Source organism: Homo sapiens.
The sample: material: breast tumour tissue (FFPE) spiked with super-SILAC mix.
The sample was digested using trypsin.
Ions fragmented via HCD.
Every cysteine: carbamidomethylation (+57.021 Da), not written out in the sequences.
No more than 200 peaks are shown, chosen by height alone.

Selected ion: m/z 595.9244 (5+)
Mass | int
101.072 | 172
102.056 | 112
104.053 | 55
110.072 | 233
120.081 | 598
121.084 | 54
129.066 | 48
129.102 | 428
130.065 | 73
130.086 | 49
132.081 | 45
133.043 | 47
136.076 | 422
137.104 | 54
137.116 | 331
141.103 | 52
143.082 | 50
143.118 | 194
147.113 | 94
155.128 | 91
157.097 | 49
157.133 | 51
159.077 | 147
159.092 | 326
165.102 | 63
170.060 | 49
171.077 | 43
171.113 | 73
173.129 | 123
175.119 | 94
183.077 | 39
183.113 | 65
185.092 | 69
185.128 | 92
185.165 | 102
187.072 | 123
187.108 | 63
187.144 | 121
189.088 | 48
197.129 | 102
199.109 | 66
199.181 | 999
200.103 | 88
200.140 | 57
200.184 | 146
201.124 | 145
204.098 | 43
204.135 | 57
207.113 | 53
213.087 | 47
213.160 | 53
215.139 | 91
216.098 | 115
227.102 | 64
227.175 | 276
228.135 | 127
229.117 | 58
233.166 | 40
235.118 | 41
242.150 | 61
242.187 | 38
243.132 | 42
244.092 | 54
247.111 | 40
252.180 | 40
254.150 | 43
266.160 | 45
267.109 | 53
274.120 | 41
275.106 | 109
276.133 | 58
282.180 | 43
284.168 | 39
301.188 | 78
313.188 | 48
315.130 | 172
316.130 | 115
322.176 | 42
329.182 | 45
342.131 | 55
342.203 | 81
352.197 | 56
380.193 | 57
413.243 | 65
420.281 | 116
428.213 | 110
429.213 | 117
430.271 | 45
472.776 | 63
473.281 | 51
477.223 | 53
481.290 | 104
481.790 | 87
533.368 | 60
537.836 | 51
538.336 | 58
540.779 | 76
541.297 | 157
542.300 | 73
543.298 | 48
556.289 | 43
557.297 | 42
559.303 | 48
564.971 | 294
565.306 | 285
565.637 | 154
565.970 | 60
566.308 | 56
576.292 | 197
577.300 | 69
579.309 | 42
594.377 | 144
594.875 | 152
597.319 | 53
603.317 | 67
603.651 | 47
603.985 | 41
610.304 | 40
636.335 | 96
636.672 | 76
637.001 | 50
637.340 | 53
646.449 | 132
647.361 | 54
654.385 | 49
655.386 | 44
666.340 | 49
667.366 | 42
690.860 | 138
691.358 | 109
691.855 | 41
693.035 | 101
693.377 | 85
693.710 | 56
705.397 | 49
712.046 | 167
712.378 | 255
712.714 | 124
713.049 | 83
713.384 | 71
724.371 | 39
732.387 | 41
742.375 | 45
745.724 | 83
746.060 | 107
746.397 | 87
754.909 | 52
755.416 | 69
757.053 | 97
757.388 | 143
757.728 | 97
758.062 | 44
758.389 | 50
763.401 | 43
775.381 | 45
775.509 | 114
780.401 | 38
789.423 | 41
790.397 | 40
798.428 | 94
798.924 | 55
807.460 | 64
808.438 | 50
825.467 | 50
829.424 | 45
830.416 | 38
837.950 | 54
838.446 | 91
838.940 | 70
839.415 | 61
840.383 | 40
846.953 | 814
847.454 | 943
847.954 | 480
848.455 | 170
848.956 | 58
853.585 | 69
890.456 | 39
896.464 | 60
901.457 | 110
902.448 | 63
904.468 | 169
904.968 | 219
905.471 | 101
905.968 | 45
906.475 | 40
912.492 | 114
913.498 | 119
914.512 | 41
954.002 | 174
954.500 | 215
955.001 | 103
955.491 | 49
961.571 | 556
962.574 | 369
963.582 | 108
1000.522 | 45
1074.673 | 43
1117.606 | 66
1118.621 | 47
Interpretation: LLDAQLSTGGIVDPSKSHRVPLDVACAR
Reliability: 0.99
Calculated mass: 2974.5658 Da | Precursor mass error: +6.6 ppm | Explained intensity: 47% | Bonds covered: 18 of 27 | Protein match: Plectin (PLEC, Q15149) | Precursor neutral mass: 2974.586 Da | Order not fixed by the main ion series: G10-I11, P14-S15, S17-R19, P21-D23, A25-A27
Peak annotations:
mz,ion
101.072,imm. Q
110.072,imm. H
133.043,imm. C(cam)
175.119,y1
199.181,a2
200.184,a2 isotope
216.098,internal TGG
227.175,b2
228.135,internal GGI
313.188,internal AQL
315.130,internal DAQ
329.182,internal QLS
342.203,b3
413.243,b4
428.213,internal LDAQ
477.223,y4
541.297,b5
542.300,b5 isotope
543.298,b5 2nd isotope
564.971,y15 3+
565.306,y15 3+ isotope
565.637,y15 3+ 2nd isotope
565.970,y15 3+ 3rd isotope
576.292,y5
577.300,y5 isotope
603.317,y16 3+
603.651,y16 3+ isotope
603.985,y16 3+ 2nd isotope
636.335,y17 3+
636.672,y17 3+ isotope
637.001,y17 3+ 2nd isotope
637.340,y17 3+ 3rd isotope
654.385,b6
690.860,y12 2+
691.358,y12 2+ isotope
691.855,y12 2+ 2nd isotope
693.035,y19 3+
693.377,internal PSKSHR
712.046,y20 3+
712.378,y20 3+ isotope
712.714,y20 3+ 2nd isotope
713.049,y20 3+ 3rd isotope
745.724,y21 3+
746.060,y21 3+ isotope
746.397,y21 3+ 2nd isotope
754.909,y13 2+
755.416,y13 2+ isotope
789.423,b16-H2O 2+
798.428,b16 2+
798.924,b16 2+ isotope
837.950,y15-H2O 2+
838.446,y15-NH3 2+
838.940,y15-NH3 2+ isotope
846.953,y15 2+
847.454,y15 2+ isotope
847.954,y15 2+ 2nd isotope
848.455,y15 2+ 3rd isotope
901.457,y8
904.468,y16 2+
904.968,y16 2+ isotope
905.471,y16 2+ 2nd isotope
905.968,y16 2+ 3rd isotope
954.002,y17 2+
954.500,y17 2+ isotope
955.001,y17 2+ 2nd isotope
1000.522,y9